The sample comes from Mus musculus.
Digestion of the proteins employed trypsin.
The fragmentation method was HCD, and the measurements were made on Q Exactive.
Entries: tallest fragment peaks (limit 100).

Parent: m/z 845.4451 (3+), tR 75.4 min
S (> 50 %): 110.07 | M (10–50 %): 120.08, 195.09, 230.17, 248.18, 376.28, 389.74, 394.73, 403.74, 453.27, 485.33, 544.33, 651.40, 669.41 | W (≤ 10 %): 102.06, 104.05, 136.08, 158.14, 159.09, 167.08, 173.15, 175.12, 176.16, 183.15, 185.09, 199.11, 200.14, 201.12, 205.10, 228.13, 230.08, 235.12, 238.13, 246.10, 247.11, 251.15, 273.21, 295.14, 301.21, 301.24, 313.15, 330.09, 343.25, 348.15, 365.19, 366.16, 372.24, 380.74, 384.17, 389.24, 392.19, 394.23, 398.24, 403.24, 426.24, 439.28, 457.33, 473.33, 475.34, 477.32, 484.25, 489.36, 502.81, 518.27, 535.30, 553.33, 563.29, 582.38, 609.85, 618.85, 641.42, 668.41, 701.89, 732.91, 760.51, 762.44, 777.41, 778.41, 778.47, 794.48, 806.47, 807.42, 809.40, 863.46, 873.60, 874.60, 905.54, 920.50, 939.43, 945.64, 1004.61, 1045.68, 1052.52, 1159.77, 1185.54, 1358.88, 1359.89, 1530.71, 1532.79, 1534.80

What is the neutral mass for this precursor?
Multiplying (m/z − 1.00728) by 3 gives a neutral mass of 2533.313 Da.

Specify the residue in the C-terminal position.
M, methionine.

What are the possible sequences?
[+229.1629]-AALPSHVVTMLDNFPTNLHPM
Estimated probability: 99%

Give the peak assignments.
- imm H, 110.07
- b6(2+), 403.74
- b5, 669.41
- b3, 485.33
- intact tag, 230.17
- b7(2+), 453.27
- b9-H2O(2+), 544.33
- b6-H2O(2+), 394.73
- imm F, 120.08
- b5-H2O, 651.40
- y2, 247.11
- b2, 372.24
- b8(2+), 502.81
- b6, 806.47
- internal-PTN, 313.15
- internal-PTNLH, 563.29
- b9(2+), 553.33
- y3-H2O, 366.16
- y7, 809.40
- a5, 641.42
- internal-PTNL, 426.24
- internal-HP, 235.12
- b1, 301.21
- internal-LH, 251.15
- internal-PTN-H2O, 295.14
- b7, 905.54
- imm M, 104.05
- b12(2+), 732.91
- y3, 384.17
- internal-PS-H2O, 167.08
- b8, 1004.61
- b4, 582.38
- a1, 273.21
- b10(2+), 618.85
- internal-VT, 201.12
- a6, 778.47
- b10-H2O(2+), 609.85
- a3, 457.33
- internal-NL, 228.13
- y13, 1530.71
- internal-PT, 199.11
- internal-NLH, 365.19
- internal-NL-CO, 200.14
- internal-PS, 185.09
- y8-NH3, 939.43
- internal-DN, 230.08
- b14(2+), 863.46
- y10, 1185.54

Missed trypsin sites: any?
Zero.

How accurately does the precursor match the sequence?
We calculate m/z 845.4414, so the error is +4.4 ppm.

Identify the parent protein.
Citrate synthase, mitochondrial (Cs, Q9CZU6), residues 145 to 165.

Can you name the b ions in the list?
b1, b2, b3, b4, b5, b6, b7, b8, b9, b10, b12 and b14.